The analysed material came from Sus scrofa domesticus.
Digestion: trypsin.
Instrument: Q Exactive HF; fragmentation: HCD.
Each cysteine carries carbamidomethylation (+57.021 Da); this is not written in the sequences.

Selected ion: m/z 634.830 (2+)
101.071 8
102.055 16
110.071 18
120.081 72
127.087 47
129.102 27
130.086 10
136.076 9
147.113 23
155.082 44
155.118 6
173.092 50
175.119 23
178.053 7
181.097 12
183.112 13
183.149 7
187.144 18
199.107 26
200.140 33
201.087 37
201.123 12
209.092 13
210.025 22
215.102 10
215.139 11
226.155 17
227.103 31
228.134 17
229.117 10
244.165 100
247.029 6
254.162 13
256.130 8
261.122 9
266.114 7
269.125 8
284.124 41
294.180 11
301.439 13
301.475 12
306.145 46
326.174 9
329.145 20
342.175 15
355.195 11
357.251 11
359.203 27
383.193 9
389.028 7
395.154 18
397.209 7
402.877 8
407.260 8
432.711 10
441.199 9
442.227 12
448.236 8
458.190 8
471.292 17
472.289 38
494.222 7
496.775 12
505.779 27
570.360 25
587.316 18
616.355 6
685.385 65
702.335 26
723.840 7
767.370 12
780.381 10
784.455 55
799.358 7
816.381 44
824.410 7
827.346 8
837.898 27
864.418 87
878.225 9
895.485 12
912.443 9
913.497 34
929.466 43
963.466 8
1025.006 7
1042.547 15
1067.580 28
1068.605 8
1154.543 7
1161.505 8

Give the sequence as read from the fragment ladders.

The precursor at m/z 634.830, charge 2+, has a neutral mass of 1267.645 Da.

y series, C-terminal residue first, counted from water plus a proton (19.018):
y1 175.119: +156.101 = R
y3 359.203: +184.084 = perhaps P + S (order unknown)
y4 472.289: +113.086 = L/I
y5 587.316: +115.027 = D
y6 702.335: +115.019 = D
y7 816.381: +114.046 = N
y8 929.466: +113.085 = L/I
y9 1042.547: +113.081 = L/I
Interval from the last y ion to the full peptide (MH+): 226.11 = perhaps E + P (order unknown)

Partial sequence: (226.11 Da)LLNDDL(184.084 Da)R. L = Leu or Ile.

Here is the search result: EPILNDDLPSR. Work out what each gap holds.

226.11 = EP (calculated 226.095)
184.084 = PS (calculated 184.085)
Peptide mass: 1267.641 Da (calculated).

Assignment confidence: firm
Peak identities:
a1+ 102.055
y1+ 175.119
a2+ 199.107
b2-H2O+ 209.092
b2+ 227.103
y3-NH3+ 342.175
y3+ 359.203
y4+ 472.289
y5+ 587.316
y6+ 702.335
y7-NH3+ 799.358
y7+ 816.381
y8-NH3+ 912.443
y8+ 929.466
y9+ 1042.547
Probable second peptide in the scan: AEGPEVDVNLPK [z=2] - y1+ 147.113, b2+ 201.087, y2+ 244.165, y3+ 357.251, y4+ 471.292, y5+ 570.360, y6+ 685.385, y7+ 784.455, y8+ 913.497